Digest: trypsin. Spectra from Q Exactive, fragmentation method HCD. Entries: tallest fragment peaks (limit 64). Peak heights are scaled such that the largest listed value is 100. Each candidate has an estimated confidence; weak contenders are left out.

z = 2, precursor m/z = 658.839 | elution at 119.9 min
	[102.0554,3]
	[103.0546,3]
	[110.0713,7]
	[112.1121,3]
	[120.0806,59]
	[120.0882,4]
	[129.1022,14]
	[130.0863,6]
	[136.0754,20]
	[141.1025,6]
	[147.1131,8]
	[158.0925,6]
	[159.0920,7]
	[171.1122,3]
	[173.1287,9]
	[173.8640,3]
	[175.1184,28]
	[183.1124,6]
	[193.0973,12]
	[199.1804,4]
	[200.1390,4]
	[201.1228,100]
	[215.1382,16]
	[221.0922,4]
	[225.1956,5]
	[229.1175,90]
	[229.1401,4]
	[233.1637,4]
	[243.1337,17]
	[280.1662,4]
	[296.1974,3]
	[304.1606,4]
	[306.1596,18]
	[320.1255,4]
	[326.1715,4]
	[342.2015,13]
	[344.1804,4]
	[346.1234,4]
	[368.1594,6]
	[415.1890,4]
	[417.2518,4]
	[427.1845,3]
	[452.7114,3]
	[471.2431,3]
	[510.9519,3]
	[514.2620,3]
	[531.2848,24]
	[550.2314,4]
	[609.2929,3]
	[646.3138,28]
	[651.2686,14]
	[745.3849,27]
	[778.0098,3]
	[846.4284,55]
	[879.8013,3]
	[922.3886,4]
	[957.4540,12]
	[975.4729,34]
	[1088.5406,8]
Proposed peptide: DLLETVDNLER - confident
Mods: none; Monoisotopic mass: 1315.6620 Da; Explained intensity: 62%; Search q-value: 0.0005; Residues whose order the peaks leave open: D1-L2, N8-L9
Annotation:
102.0554: E immonium
158.0925: y1-NH3+
175.1184: y1+
201.1228: a2+
215.1382: LE-CO internal
229.1175: b2+
243.1337: LE internal
304.1606: y2+
326.1715: LET-H2O internal
342.2015: b3+
344.1804: LET internal
471.2431: b4+
514.2620: y4-NH3+
531.2848: y4+
646.3138: y5+
745.3849: y6+
846.4284: y7+
957.4540: y8-H2O+
975.4729: y8+